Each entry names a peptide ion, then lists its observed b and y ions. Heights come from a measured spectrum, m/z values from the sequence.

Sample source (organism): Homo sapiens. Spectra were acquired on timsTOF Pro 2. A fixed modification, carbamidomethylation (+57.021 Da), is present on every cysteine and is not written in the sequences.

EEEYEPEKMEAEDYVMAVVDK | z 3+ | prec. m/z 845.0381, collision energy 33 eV
886.85, 1000 "b14++" | 761.42, 879 "y7" | 684.82, 693 "y12++" | 805.31, 668 "b13++" | 620.30, 663 "y11++" | 662.35, 639 "y6" | 680.24, 639 "b5" | 520.26, 596 "y9++"
683.28, 596 "b11++" | 647.76, 566 "b10++" | 584.78, 560 "y10++" | 259.09, 542 "b2" | 936.38, 524 "b15++" | 991.96, 518 "y17++" | 927.44, 494 "y16++" | 1138.01, 488 "y19++"
747.80, 482 "b12++" | 1039.51, 458 "y9" | 1136.49, 458 "b19++" | 262.14, 416 "y2" | 750.34, 380 "y13++" | 551.20, 361 "b4" | 361.21, 355 "y3" | 1086.95, 349 "b18++"
460.28, 331 "y4" | 814.39, 325 "y14++" | 924.49, 319 "y8" | 1037.42, 235 "b17++" | 906.34, 217 "b7" | 531.31, 205 "y5" | 1034.43, 163 "b8" | 1294.51, 163 "b10"
1073.49, 157 "y18++" | 388.14, 139 "b3" | 1168.56, 133 "y10" | 1239.59, 120 "y11"

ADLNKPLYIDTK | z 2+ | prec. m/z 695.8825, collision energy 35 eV
849.47, 1000 "y7" | 248.16, 883 "y2" | 1143.60, 728 "b10" | 639.33, 708 "y5" | 414.20, 670 "b4" | 915.49, 563 "b8" | 1244.65, 466 "b11" | 1091.61, 447 "y9"
639.35, 369 "b6" | 977.57, 320 "y8"

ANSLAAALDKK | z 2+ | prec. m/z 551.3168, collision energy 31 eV
716.43, 1000 "y7" | 645.39, 446 "y6" | 829.51, 332 "y8" | 916.55, 300 "y9" | 574.36, 281 "y5" | 275.21, 240 "y2" | 390.23, 92 "y3" | 503.32, 79 "y4"
528.28, 67 "b6" | 273.12, 63 "b3" | 386.20, 59 "b4" | 827.43, 45 "b9" | 457.24, 40 "b5" | 1030.59, 37 "y10" | 712.40, 30 "b8" | 599.31, 26 "b7"

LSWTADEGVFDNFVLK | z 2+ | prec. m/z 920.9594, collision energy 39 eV
260.20, 1000 "y2" | 620.38, 637 "y5" | 1167.60, 608 "y10" | 882.47, 598 "y7" | 1106.52, 569 "b10" | 959.45, 510 "b9" | 674.31, 500 "b6" | 559.29, 490 "b5"
488.25, 480 "b4" | 1454.72, 461 "y13" | 387.20, 451 "b3" | 506.33, 441 "y4" | 803.36, 441 "b7" | 735.40, 412 "y6" | 1581.72, 412 "b14" | 1282.63, 402 "y11"
1038.56, 323 "y9" | 1335.59, 294 "b12" | 981.54, 265 "y8" | 1353.67, 206 "y12" | 860.38, 108 "b8"

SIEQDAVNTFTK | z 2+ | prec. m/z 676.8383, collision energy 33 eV
573.25, 1000 "b5" | 458.22, 954 "b4" | 780.43, 930 "y7" | 895.45, 860 "y8" | 248.16, 779 "y2" | 1023.51, 640 "y9" | 644.29, 628 "b6" | 330.17, 582 "b3"
610.32, 558 "y5" | 1152.55, 372 "y10" | 709.39, 337 "y6" | 496.28, 291 "y4" | 958.45, 128 "b9" | 1105.52, 128 "b10"

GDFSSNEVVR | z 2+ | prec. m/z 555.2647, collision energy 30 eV
790.41, 1000 "y7" | 703.37, 249 "y6" | 274.19, 158 "y2" | 608.23, 137 "b6" | 373.26, 116 "y3" | 616.34, 110 "y5" | 502.30, 98 "y4" | 494.19, 87 "b5"
937.47, 82 "y8" | 737.27, 80 "b7" | 935.41, 75 "b9" | 407.16, 25 "b4"